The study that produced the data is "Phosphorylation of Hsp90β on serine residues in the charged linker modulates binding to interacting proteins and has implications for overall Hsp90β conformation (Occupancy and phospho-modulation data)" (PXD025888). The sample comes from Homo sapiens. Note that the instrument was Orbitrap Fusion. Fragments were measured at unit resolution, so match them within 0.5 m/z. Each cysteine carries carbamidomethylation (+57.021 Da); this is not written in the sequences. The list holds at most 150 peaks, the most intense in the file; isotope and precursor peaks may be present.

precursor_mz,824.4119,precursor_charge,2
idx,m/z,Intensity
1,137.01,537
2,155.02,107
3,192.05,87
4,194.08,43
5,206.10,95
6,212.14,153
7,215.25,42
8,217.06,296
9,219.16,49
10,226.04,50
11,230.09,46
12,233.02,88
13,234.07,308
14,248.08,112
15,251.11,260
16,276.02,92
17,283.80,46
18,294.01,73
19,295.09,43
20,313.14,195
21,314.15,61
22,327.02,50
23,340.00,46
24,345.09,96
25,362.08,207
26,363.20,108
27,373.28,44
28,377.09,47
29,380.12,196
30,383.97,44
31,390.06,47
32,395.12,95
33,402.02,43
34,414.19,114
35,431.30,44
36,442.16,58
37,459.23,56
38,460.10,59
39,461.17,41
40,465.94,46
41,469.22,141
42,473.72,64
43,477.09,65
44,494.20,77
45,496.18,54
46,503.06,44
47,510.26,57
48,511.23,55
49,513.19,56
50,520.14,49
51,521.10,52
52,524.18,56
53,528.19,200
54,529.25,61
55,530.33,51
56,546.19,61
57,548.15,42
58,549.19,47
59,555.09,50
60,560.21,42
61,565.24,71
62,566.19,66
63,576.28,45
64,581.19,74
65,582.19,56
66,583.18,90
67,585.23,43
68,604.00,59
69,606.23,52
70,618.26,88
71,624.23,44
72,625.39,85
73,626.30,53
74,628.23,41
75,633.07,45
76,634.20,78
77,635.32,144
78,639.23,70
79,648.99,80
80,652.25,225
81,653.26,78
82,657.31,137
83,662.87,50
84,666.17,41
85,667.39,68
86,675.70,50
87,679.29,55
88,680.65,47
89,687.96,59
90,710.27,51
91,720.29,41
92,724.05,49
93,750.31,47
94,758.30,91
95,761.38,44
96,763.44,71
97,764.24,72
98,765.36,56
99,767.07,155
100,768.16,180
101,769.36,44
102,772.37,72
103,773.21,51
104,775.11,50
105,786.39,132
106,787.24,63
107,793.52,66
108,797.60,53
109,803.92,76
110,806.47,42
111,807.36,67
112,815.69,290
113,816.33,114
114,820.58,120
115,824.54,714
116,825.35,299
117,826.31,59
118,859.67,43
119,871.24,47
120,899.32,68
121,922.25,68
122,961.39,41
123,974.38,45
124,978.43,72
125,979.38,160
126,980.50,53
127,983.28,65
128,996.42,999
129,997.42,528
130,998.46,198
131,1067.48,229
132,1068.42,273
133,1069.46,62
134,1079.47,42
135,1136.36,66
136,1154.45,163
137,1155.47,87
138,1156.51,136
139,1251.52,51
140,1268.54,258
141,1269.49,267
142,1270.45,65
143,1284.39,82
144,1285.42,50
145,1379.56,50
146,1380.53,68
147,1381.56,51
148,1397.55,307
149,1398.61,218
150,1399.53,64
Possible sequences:
  NK(+8)ENSAPLEENTTGK(+8) 99%
Precursor error: +0.6 ppm
Bonds covered: 13 of 14
Measured neutral mass: 1646.809 Da
Residues whose order the peaks leave open: N1-K2
Fragment matches:
  155.02 y1
  212.14 y2
  313.14 y3
  414.19 y4
  528.19 y5
  657.31 y6
  786.39 y7
  899.32 y8
  996.42 y9
  1067.48 y10
  1154.45 y11
  1268.54 y12
  1397.55 y13
  251.11 b2
  380.12 b3
  494.20 b4
  581.19 b5
  652.25 b6
  137.01 y1-H2O
  194.08 y2-H2O
  639.23 y6-H2O
  978.43 y9-H2O
  979.38 y9-NH3
  1251.52 y12-NH3
  1379.56 y13-H2O
  1380.53 y13-NH3
  233.02 b2-H2O
  234.07 b2-NH3
  362.08 b3-H2O
  477.09 b4-NH3
  634.20 b6-H2O
  974.38 b9-NH3
  624.23 a6
  529.25 y5 13C
  653.26 b6 13C
  787.24 y7 13C
  980.50 y9-NH3 13C
  997.42 y9 13C
  1155.47 y11 13C
  1381.56 y13-NH3 13C
  1398.61 y13 13C